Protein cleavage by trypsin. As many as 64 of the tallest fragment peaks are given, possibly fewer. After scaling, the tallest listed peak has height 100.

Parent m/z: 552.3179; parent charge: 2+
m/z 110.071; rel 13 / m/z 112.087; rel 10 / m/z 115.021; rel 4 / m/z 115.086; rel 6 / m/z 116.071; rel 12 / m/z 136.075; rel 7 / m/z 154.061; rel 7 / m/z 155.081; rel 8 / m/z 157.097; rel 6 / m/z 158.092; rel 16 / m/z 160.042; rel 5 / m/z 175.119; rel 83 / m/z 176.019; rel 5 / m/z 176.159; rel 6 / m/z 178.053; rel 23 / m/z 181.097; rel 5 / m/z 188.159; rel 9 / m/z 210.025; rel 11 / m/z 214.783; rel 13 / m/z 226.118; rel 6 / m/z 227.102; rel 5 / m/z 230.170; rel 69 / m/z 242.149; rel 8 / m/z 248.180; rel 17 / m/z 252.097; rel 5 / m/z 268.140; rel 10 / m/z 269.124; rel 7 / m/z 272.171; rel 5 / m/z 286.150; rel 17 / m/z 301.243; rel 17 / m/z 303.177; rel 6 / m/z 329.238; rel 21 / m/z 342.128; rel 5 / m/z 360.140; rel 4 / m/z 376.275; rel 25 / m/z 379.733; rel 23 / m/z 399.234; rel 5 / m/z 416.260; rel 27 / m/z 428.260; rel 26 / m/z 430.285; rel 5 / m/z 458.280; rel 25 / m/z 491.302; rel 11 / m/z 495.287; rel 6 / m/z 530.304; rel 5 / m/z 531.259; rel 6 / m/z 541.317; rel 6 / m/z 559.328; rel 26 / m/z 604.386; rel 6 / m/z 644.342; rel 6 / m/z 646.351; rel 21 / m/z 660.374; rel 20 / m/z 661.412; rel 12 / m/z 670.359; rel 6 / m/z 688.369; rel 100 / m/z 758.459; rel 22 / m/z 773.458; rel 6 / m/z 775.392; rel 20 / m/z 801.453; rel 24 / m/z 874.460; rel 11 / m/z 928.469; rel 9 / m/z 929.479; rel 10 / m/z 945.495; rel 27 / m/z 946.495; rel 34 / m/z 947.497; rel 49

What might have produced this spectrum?
1. [+229.1629]-VETEIQR (prob. 99%)

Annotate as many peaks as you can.
175.119 → y1
303.177 → y2
416.260 → y3
646.351 → y5
775.392 → y6
329.238 → b1
458.280 → b2
559.328 → b3
688.369 → b4
801.453 → b5
158.092 → y1-NH3
286.150 → y2-NH3
399.234 → y3-NH3
541.317 → b3-H2O
670.359 → b4-H2O
301.243 → a1
430.285 → a2
660.374 → a4
773.458 → a5
242.149 → internal IQ
342.128 → internal ETE-H2O
360.140 → internal ETE
112.087 → imm. R-NH3
230.170 → whole tag

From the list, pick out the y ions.
y1, y2, y3, y5 and y6.